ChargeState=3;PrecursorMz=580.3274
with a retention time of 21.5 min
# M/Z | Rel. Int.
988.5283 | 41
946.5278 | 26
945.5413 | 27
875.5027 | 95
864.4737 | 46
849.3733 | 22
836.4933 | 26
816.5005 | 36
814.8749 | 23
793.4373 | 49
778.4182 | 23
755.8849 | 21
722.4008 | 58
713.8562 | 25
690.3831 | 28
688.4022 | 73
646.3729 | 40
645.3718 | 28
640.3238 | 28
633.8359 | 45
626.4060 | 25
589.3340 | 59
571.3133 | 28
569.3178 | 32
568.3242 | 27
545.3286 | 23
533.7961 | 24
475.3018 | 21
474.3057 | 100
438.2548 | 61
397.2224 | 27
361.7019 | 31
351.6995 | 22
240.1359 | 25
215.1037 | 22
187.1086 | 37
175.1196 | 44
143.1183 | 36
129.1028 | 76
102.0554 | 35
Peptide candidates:
1) RPAVSGPGAAPGQIFVSK (prob. 0.60)
2) something unlisted (prob. 0.40)
Fragment ions:
ion	m/z
y_8	875.5027
y_8^2+	438.2548
b_6	568.3242
b_8 +PG	722.4008
b_8^2+	361.7019
b_9 +A	793.4373
b_9^2+	397.2224
b_10 +A	864.4737
y_1-18	129.1028
internal-AAP	240.1359

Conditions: The study's record names Nitratidesulfovibrio vulgaris str. Hildenborough and Methanococcus maripaludis S2. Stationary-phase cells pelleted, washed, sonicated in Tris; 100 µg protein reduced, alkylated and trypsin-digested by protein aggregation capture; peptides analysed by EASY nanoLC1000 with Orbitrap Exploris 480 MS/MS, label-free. The sample: material: whole cells; medium: CCMA medium, anaerobic, 37 °C; time: stationary phase. Digestion protease: trypsin. Note that the data were acquired on Orbitrap Exploris 480 with HCD fragmentation.